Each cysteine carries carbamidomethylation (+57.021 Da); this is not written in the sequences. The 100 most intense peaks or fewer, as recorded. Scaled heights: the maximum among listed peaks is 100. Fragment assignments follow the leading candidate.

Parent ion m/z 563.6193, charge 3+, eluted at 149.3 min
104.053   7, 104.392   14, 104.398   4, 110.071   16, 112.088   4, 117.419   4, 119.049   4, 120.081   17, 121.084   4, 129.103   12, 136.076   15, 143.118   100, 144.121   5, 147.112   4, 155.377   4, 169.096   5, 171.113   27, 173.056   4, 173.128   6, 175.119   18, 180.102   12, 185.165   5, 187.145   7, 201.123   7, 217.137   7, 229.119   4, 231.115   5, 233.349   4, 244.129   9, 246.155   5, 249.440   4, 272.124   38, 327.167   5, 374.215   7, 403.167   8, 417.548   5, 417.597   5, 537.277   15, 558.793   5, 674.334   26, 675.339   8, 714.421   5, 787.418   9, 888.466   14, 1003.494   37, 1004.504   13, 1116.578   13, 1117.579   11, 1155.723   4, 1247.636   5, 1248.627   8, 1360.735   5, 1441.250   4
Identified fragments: a2 143.118 | int. VGD 272.124 | y8 1003.494 | b2 171.113 | y5 674.334 | y1 175.119 | imm. H 110.071 | y4 537.277 | imm. Y 136.076 | y7 888.466 | y8+i 1004.504 | y9 1116.578 | y9+i 1117.579 | y6 787.418 | y5+i 675.339 | imm. M 104.053 | y3 374.215 | int. ID-28 201.123 | a2+i 144.121 | int. VM 231.115 | y2 246.155 | y9(2+) 558.793 | int. ID 229.119 | int. GD 173.056 | imm. R-17 112.088
Best candidate: AVGDVMIDTIHYQAR
Estimated confidence: 99%
Molecular formula: C73H117N21O23S; Mass error: +0.5 ppm; Explained intensity: 70%; Bond coverage: 10 of 14; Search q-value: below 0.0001; Organism: Bordetella bronchiseptica

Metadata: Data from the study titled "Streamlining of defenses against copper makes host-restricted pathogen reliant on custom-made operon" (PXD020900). Derived from Bordetella bronchiseptica. Enzyme: trypsin. Analysis was carried out on Q Exactive.